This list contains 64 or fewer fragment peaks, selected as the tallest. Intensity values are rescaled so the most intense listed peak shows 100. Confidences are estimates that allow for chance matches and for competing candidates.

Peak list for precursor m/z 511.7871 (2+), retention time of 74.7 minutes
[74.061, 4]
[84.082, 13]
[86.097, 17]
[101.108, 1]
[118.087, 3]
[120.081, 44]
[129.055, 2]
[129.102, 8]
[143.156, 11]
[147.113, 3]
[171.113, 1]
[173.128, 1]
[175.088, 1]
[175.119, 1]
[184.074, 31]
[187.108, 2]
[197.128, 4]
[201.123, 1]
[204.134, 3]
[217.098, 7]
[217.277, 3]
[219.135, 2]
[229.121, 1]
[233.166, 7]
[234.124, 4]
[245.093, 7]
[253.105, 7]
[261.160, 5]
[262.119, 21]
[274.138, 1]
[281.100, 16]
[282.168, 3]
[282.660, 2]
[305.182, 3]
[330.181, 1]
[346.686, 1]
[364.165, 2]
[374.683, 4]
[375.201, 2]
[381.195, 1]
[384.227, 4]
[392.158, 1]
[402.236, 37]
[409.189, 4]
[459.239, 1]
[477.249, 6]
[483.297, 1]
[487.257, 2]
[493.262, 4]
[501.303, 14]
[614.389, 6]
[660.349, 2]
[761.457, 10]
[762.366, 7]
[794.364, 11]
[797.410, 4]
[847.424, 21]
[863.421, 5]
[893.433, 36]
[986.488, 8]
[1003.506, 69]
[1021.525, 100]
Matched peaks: y1+ +K = 147.113 | y2+ +G = 204.134 | y3+ +T = 305.182 | y4+ +P = 402.236 | y5+ +V = 501.303 | y6+ +I = 614.389 | y7+ +F = 761.457 | b2+ +FN = 262.119 | b3+ +F = 409.189 | y1-H2O+ = 129.102 | y2-NH3+ = 187.108 | y4-H2O+ = 384.227 | y5-H2O+ = 483.297 | b2-NH3+ = 245.093 | b3-NH3+ = 392.158 | a2+ = 234.124 | a3+ = 381.195 | int. NFI = 375.201 | Imm-T = 74.061 | Imm-K-NH3 = 84.082 | Imm-L/I = 86.097 | Imm-K = 101.108 | Imm-F = 120.081
Candidates:
- FNFIVPTGK (confidence 0.99)
Formula: C50H75N11O12
Theoretical neutral mass: 1021.5597 Da
Mass error: -0.0 ppm
Precursor neutral mass: 1021.560 Da
Order not fixed by the main ion series: F1-N2

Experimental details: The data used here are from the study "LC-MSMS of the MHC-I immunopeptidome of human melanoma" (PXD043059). The specimen is from Homo sapiens. Sample details: extract: MHC class I immunoprecipitated peptides. Which protease was used? None; the peptides were measured undigested. Measured on orbitrap.